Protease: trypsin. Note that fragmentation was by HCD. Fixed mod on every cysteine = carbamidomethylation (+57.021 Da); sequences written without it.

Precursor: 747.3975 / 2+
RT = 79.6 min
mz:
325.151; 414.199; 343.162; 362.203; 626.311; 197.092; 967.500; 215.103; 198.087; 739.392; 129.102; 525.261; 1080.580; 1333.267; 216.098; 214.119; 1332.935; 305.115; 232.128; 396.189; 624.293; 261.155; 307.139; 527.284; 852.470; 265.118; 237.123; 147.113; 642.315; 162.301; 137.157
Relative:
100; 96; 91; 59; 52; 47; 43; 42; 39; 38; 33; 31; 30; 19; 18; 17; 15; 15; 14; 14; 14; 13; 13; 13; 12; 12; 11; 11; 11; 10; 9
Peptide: (+27.99)-VSQALDILTYTNK
How sure: favoured
Other contenders: VS(+27.99)QALDILTYTNK (outside chance)
Observed mass: 1492.780 Da
Fragment assignments (best match): y1-H2O = 129.102 | y1 = 147.113 | b2-H2O = 197.092 | internal SQ-H2O = 198.087 | b2 = 215.103 | internal SQ = 216.098 | internal TY-CO = 237.123 | y2 = 261.155 | internal TY = 265.118 | b3-H2O = 325.151 | b3 = 343.162 | y3 = 362.203 | b4-H2O = 396.189 | b4 = 414.199 | y4 = 525.261 | b5 = 527.284 | b6-H2O = 624.293 | y5 = 626.311 | b6 = 642.315 | y6 = 739.392 | y7 = 852.470 | y8 = 967.500 | y9 = 1080.580